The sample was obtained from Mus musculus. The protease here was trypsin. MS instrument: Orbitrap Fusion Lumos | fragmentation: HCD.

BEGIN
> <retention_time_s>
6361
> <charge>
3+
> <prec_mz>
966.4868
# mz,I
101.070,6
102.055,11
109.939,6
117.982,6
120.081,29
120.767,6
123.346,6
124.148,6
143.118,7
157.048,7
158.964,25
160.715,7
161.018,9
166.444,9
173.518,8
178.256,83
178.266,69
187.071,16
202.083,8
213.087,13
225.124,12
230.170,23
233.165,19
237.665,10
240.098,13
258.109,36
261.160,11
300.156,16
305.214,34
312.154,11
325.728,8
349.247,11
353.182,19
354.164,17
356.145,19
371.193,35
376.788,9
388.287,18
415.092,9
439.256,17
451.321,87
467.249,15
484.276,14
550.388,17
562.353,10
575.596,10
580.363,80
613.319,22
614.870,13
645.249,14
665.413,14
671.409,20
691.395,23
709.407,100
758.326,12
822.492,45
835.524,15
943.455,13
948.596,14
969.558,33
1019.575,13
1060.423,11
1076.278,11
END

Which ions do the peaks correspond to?
- a1, 101.070
- immonium E, 102.055
- immonium F, 120.081
- int(GE), 187.071
- int(NS), 202.083
- int(LF-CO), 233.165
- b2-H2O, 240.098
- b2, 258.109
- int(LF), 261.160
- int(LGE), 300.156
- whole tag, 305.214
- b3-H2O, 353.182
- b3-NH3, 354.164
- b3, 371.193
- y1, 451.321
- b4-NH3, 467.249
- b4, 484.276
- y2-H2O, 562.353
- y2, 580.363
- b5, 613.319
- y9^2, 691.395
- y3, 709.407
- y4, 822.492
- b8, 943.455
- y5, 969.558

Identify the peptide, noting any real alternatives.
  QELIEC[+57.0215]VANSDEQLGELFLEEK[+304.2071] - 0.99